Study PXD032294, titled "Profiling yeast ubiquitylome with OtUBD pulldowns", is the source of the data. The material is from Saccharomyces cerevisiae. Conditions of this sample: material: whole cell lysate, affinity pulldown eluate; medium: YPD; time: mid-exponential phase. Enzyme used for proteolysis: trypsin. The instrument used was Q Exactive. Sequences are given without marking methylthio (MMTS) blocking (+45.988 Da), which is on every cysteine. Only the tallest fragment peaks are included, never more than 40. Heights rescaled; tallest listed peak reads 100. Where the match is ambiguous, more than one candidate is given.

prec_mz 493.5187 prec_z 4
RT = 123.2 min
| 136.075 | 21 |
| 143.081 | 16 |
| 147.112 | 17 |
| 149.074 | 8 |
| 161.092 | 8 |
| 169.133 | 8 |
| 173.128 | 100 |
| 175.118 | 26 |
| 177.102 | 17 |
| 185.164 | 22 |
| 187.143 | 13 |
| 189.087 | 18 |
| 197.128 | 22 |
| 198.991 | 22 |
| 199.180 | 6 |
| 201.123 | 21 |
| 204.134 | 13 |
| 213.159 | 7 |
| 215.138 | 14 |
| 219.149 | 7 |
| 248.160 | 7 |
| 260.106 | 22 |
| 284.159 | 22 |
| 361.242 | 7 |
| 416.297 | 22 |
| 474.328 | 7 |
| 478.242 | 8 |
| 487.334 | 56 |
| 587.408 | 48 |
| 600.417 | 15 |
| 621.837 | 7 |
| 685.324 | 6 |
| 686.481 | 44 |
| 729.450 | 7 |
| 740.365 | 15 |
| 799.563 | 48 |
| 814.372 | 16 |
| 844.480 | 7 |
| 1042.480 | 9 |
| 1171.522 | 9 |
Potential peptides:
#1 SIGFEHTIELDELAIKR	strong, 90%
Molecular formula: C88H143N23O28 | Monoisotopic mass: 1970.0473 Da | Precursor mass error: -0.8 ppm | Share of listed intensity explained: 32% | Backbone bonds with an ion: 6 of 16 | Precursor neutral mass: 1970.046 Da
Labelled peaks: 173.128 -> a(2) | 487.334 -> y(4) | 175.118 -> y(1) | 416.297 -> y(3) | 201.123 -> b(2) | 600.417 -> y(5) | 844.480 -> y(7)
Probable second peptide in the scan: STLVLLLTK, charge 2, m/z 494.33; its peaks: 147.112 -> y(1) | 189.087 -> b(2) | 248.160 -> y(2) | 361.242 -> y(3) | 474.328 -> y(4) | 587.408 -> y(5) | 686.481 -> y(6) | 799.563 -> y(7)